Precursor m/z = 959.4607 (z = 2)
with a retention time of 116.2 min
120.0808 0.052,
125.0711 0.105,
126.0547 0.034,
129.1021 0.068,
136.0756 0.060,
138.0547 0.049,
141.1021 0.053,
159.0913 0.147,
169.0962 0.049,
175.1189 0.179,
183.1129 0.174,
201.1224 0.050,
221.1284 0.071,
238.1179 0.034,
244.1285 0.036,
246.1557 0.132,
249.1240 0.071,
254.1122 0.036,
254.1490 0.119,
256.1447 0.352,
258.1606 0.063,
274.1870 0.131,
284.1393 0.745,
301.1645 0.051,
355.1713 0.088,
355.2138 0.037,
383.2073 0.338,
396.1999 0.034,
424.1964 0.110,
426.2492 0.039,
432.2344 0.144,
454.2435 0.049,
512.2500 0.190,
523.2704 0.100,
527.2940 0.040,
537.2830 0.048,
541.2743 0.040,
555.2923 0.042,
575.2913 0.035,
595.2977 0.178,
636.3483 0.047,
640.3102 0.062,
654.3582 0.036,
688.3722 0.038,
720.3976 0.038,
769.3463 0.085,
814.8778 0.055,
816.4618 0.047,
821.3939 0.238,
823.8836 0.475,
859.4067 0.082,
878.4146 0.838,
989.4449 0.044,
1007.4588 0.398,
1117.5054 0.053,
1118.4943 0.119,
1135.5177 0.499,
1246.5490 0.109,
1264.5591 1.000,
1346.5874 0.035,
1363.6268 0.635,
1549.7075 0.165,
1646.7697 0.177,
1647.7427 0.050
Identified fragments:
175.1189 y1
246.1557 y2
432.2344 y3
595.2977 y4
821.3939 y6
878.4146 y7
1007.4588 y8
1135.5177 y9
1264.5591 y10
1363.6268 y11
1549.7075 y12
1646.7697 y13
823.8836 y13(2+)
859.4067 y14(2+)
201.1224 b2
555.2923 b5
654.3582 b6
989.4449 y8-H2O
1117.5054 y9-H2O
1118.4943 y9-NH3
1246.5490 y10-H2O
814.8778 y13-H2O(2+)
183.1129 b2-H2O
254.1490 b3-H2O
537.2830 b5-H2O
636.3483 b6-H2O
527.2940 a5
141.1021 AP-CO internal
169.0962 AP internal
256.1447 PW-CO internal
284.1393 PW internal
383.2073 PWV internal
454.2435 APWV internal
512.2500 PWVE internal
640.3102 PWVEQ internal
769.3463 PWVEQE internal
136.0756 imm(Y)
159.0913 imm(W)
Leading candidate: LSAPWVEQEGPEYWAR - 99%
Explained intensity: 85%
Bond coverage: 13 of 15
Residues whose order the peaks leave open: L1-S2, P11-E12

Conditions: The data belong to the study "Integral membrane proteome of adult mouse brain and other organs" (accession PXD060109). The sample was obtained from Mus musculus. Experimental condition: genotype: wild type; material: intestine; extract: integral membrane fraction (carbonate-extracted); time: adult. Proteins were subjected to digestion with trypsin.